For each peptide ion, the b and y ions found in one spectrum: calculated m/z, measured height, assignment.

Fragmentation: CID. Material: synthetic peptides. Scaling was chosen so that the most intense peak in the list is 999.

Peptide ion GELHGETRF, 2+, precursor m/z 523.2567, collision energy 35
187.071 50 b2
276.642 20 y4²⁺
300.155 80 b3
322.187 30 y2
373.683 999 y6²⁺
423.235 360 y3
430.225 809 y7²⁺
437.214 380 b4
440.717 280 b8²⁺
494.236 70 b5
494.746 50 y8²⁺
552.278 80 y4
609.299 969 y5
623.278 210 b6
724.326 20 b7
746.358 300 y6
859.442 40 y7

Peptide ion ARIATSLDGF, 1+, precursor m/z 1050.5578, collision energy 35
600.346 10 b6
713.430 10 b7
828.457 999 b8
885.479 30 b9

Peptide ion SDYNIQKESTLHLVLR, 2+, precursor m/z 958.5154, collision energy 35
288.203 10 y2
366.130 10 b3
387.271 60 y3
480.173 50 b4
500.355 70 y4
593.257 90 b5
598.362 20 y10²⁺
637.414 190 y5
662.391 30 y11²⁺
718.933 40 y12²⁺
721.315 30 b6
750.498 90 y6
765.383 10 b13²⁺
775.954 100 y13²⁺
849.410 60 b7
851.546 90 y7
857.486 999 y14²⁺
871.460 10 b15²⁺
914.999 20 y15²⁺
938.578 270 y8
978.453 60 b8
1065.485 20 b9
1067.621 410 y9
1195.716 300 y10
1279.616 30 b11
1323.774 250 y11
1416.675 40 b12
1436.858 30 y12
1529.759 40 b13
1628.828 30 b14
1741.912 30 b15

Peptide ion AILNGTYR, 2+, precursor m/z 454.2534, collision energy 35
175.119 140 y1
185.128 430 b2
248.629 20 y4²⁺
298.213 150 b3
338.182 60 y2
362.193 320 y6²⁺
412.255 160 b4
418.735 30 y7²⁺
439.230 150 y3
469.277 10 b5
496.251 380 y4
610.294 649 y5
723.378 999 y6
733.388 70 b7

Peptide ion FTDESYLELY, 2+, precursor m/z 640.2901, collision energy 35
182.081 110 y1
249.123 20 b2
295.165 400 y2
364.150 20 b3
424.208 190 y3
493.193 240 b4
537.292 579 y4
580.225 160 b5
700.355 150 y5
743.288 450 b6
787.387 110 y6
856.372 390 b7
985.415 699 b8
1098.499 999 b9

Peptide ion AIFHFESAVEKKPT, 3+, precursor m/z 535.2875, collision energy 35
173.110 10 y3²⁺
185.128 50 b2
217.118 100 y2
237.158 10 y4²⁺
301.679 10 y5²⁺
332.197 10 b3
345.213 110 y3
351.213 90 y6²⁺
373.187 20 b6²⁺
386.732 40 y7²⁺
416.703 90 b7²⁺
430.248 100 y8²⁺
452.222 70 b8²⁺
469.256 110 b4
473.308 120 y4
501.756 170 b9²⁺
566.277 30 b10²⁺
568.303 270 y10²⁺
602.351 190 y5
616.324 60 b5
630.325 30 b11²⁺
636.833 390 y11²⁺
694.372 170 b12²⁺
701.419 160 y6
710.367 999 y12²⁺
742.898 320 b13²⁺
745.367 120 b6
766.909 40 y13²⁺
772.456 30 y7
832.399 40 b7
859.488 20 y8
903.436 90 b8
988.531 10 y9
1002.504 30 b9
1131.547 20 b10
1135.599 20 y10

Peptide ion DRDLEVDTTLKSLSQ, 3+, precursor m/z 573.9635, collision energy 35
234.108 130 y2
338.205 10 y6²⁺
364.682 10 b6²⁺
388.729 20 y7²⁺
422.196 20 b7²⁺
434.225 60 y4
439.253 30 y8²⁺
472.720 110 b8²⁺
496.767 30 y9²⁺
500.246 30 b4
523.243 130 b9²⁺
546.301 30 y10²⁺
562.320 989 y5
579.786 10 b10²⁺
629.289 70 b5
643.833 110 b11²⁺
667.364 10 y12²⁺
675.404 200 y6
687.349 40 b12²⁺
728.357 70 b6
743.891 999 b13²⁺
776.451 70 y7
787.407 609 b14²⁺
802.928 30 y14²⁺
843.384 40 b7
877.499 20 y8
944.432 30 b8
1045.480 10 b9
1158.564 50 b10

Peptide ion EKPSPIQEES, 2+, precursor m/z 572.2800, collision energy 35
235.092 51 y2
258.145 41 b2
355.198 41 b3
364.135 153 y3
442.230 143 b4
455.237 71 b8²⁺
492.194 296 y4
507.759 143 y9²⁺
519.759 438 b9²⁺
539.282 122 b5
605.278 31 y5
652.366 92 b6
702.330 326 y6
780.425 143 b7
789.362 20 y7
886.415 999 y8
909.468 71 b8
1038.510 31 b9

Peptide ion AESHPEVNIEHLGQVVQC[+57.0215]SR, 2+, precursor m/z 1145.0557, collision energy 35
422.182 30 y3
425.178 60 b4
550.240 60 y4
553.759 10 b10²⁺
649.309 90 y5
651.273 50 b6
748.377 60 y6
750.342 70 b7
819.923 40 y14²⁺
820.905 20 b15²⁺
864.385 60 b8
876.436 50 y7
884.444 10 y15²⁺
933.457 999 y8
934.469 120 b17²⁺
977.469 100 b9
1001.500 120 y17²⁺
1045.016 480 y18²⁺
1046.541 200 y9
1106.511 180 b10
1109.537 20 y19²⁺
1183.600 320 y10
1243.570 110 b11
1312.643 230 y11
1356.654 150 b12
1413.676 40 b13
1425.727 90 y12
1539.770 210 y13
1541.734 50 b14
1638.838 110 y14
1640.803 60 b15
1739.871 50 b16
1767.881 30 y15
1864.933 270 y16
1867.930 30 b17

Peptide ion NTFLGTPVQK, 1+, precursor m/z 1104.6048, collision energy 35
363.166 30 b3
374.240 30 y3
471.293 999 y4
476.250 20 b4
572.340 90 y5
629.362 280 y6
634.320 70 b6
731.372 10 b7
742.446 200 y7
830.441 50 b8
889.514 210 y8
958.499 40 b9
990.562 80 y9

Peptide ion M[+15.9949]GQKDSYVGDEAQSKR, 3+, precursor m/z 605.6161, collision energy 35
175.119 31 y1
295.174 156 y5²⁺
303.214 31 y2
333.123 62 b3
359.696 312 y6²⁺
390.246 343 y3
413.674 62 b7²⁺
417.209 156 y7²⁺
445.720 468 y8²⁺
463.208 31 b8²⁺
495.254 250 y9²⁺
518.305 343 y4
549.232 156 b10²⁺
576.245 156 b5
589.342 437 y5
613.753 31 b11²⁺
620.302 281 y11²⁺
649.272 31 b12²⁺
663.277 125 b6
677.815 250 y12²⁺
718.384 281 y6
741.863 375 y13²⁺
756.817 31 b14²⁺
805.892 62 y14²⁺
820.865 31 b15²⁺
826.340 687 b7
833.411 219 y7
834.403 219 y15²⁺
890.433 999 y8
925.408 219 b8
982.430 62 b9
989.501 94 y9
1097.457 156 b10
1226.499 31 b11

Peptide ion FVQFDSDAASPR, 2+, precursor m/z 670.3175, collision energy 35
247.144 120 b2
272.172 290 y2
359.204 679 y3
375.203 310 b3
430.241 210 y4
483.220 20 y9²⁺
501.278 190 y5
522.271 120 b4
547.249 939 y10²⁺
596.783 80 y11²⁺
616.305 210 y6
637.298 190 b5
703.337 310 y7
724.330 70 b6
818.364 460 y8
839.357 90 b7
910.394 130 b8
965.432 999 y9
981.431 569 b9
1068.463 240 b10
1093.491 360 y10
1165.516 20 b11